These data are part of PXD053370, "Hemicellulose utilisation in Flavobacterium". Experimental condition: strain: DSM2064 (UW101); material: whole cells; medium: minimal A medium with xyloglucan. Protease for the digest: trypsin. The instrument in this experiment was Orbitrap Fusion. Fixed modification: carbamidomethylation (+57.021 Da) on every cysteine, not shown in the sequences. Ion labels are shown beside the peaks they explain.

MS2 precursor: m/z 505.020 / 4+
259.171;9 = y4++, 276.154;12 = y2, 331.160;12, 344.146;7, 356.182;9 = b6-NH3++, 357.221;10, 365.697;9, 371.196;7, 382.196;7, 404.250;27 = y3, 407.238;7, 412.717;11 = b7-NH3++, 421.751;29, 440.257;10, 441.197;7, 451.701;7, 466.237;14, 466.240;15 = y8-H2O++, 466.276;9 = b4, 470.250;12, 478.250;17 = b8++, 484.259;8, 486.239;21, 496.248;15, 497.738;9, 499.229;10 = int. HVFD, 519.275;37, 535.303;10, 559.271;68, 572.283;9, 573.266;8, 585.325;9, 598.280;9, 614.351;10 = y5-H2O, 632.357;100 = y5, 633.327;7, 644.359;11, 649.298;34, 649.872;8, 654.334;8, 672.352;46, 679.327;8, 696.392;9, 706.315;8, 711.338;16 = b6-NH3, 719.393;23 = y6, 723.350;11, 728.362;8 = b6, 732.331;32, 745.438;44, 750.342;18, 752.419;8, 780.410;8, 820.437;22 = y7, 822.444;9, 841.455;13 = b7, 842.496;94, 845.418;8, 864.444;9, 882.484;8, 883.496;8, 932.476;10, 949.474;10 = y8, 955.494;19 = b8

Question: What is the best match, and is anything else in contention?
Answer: KTHVFDLNIETSDIKEK
Certainty: 99%
Looks chimeric with: SKDVELPLLDKEK, charge 3, m/z 505.28; its peaks: b3 331.16, y4 519.28, b5 559.27, b6 672.35, y6 745.44, y7 842.50, b8 882.48